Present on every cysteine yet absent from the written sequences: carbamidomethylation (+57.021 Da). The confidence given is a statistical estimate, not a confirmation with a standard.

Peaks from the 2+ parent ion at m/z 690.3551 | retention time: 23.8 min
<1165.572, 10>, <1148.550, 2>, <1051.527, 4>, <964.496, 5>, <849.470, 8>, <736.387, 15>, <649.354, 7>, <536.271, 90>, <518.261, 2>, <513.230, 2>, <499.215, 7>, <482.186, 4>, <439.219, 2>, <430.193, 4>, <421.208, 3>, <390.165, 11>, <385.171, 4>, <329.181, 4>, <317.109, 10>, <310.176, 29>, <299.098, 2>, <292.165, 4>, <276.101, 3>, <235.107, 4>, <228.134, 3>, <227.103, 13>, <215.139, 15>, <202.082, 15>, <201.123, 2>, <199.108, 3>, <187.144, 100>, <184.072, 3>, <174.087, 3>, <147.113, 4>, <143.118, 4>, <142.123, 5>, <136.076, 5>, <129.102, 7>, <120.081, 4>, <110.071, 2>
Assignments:
  147.113 y1
  310.176 y2
  439.219 y3
  536.271 y4
  649.354 y5
  736.387 y6
  849.470 y7
  964.496 y8
  1051.527 y9
  1165.572 y10
  215.139 b2
  329.181 b3
  129.102 y1-H2O
  292.165 y2-H2O
  421.208 y3-H2O
  518.261 y4-H2O
  1148.550 y10-NH3
  513.230 b5-H2O
  187.144 a2
  174.087 internal NS-CO
  184.072 internal NS-H2O
  199.108 internal PE-CO
  201.123 internal IS
  202.082 internal NS
  227.103 internal PE
  228.134 internal IN
  299.098 internal NSD-H2O
  317.109 internal NSD
  390.165 internal PEY
  430.193 internal INSD
  136.076 immonium Y
Suggested sequence: TINSDISIPEYK (secure)
PTMs: none | Monoisotopic mass: 1378.6980 Da | Share of listed intensity explained: 91% | Bond coverage: 10 of 11 | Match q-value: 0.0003 | Taxon: Homo sapiens | Precursor neutral mass: 1378.696 Da | Residues the ladder does not order: T1-I2

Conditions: Sample organism: Homo sapiens. Conditions of this sample: material: sputum. Digestion of the proteins employed trypsin. The instrument in this experiment was Q Exactive HF.